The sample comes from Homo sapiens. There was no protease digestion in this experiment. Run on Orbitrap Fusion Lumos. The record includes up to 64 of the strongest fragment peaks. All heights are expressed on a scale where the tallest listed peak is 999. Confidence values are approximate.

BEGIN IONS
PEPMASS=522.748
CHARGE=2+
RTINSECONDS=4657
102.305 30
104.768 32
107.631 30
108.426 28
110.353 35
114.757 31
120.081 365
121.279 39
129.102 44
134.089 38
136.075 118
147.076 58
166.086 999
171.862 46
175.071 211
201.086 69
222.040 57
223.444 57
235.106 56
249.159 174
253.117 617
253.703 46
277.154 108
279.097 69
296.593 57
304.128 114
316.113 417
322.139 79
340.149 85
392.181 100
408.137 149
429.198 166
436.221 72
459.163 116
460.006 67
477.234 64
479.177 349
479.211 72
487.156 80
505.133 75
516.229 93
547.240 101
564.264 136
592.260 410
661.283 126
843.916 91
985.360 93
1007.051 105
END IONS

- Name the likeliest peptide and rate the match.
  * IYDEAISSF	confident

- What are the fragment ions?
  {"166.086": "y1", "253.117": "y2", "316.113": "int DEA", "592.260": "b5", "120.081": "immonium F", "479.177": "int YDEA", "175.071": "int SS", "249.159": "a2", "429.198": "int DEAI", "408.137": "int YDE", "564.264": "a5", "136.075": "immonium Y", "277.154": "b2", "392.181": "b3", "340.149": "y3", "322.139": "y3-H2O", "279.097": "int YD", "201.086": "int EA", "147.076": "int SS-CO", "235.106": "y2-H2O"}

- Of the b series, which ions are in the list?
  b2, b3 and b5.

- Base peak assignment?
  The peak at m/z 166.086 is the ion y1, which here means the last residue (F), charge 1+.